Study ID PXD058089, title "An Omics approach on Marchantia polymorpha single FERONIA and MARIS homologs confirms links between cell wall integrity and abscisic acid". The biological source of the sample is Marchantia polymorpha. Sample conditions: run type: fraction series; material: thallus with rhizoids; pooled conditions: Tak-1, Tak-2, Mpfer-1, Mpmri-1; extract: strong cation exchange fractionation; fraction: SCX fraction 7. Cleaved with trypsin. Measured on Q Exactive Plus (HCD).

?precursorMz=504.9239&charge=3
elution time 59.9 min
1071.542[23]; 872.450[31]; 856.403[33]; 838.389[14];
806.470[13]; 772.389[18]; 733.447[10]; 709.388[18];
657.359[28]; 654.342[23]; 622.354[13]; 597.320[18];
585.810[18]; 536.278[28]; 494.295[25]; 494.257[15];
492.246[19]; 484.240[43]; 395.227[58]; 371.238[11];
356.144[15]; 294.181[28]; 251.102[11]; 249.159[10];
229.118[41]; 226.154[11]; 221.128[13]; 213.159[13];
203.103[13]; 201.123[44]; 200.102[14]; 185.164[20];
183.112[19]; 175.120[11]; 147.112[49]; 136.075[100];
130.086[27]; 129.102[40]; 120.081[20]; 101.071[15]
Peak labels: {"147.112": "y1", "294.181": "y2", "395.227": "y3", "494.295": "y4", "657.359": "y5", "772.389": "y6", "226.154": "b2", "484.240": "b4", "597.320": "b5", "654.342": "b6", "856.403": "b8", "129.102": "y1-H2O", "130.086": "y1-NH3", "838.389": "b8-H2O", "183.112": "VT-H2O internal", "201.123": "VT internal", "356.144": "PEE internal", "120.081": "immonium F", "136.075": "immonium Y"}
Candidates, best first:
1. KPEELGSDYVTFK: 0.99
Modified residues: none | Monoisotopic mass: 1511.7508 Da | Error: -0.6 ppm | Share of listed intensity explained: 63% | Bond coverage: 10 of 12 | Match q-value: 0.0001 | Protein match: EF-hand domain-containing protein (AXG93_4620s1440, A0A176VWZ9) | Position in protein: 236-248 | Stretches of unproven order: K1-P2
Probable co-eluting peptide: LDIVAQYSKPSYK, charge 3, m/z 504.61; its peaks: b2 229.118, y4 494.257, y5 622.354, y6 709.388, y7 872.450, y9 1071.542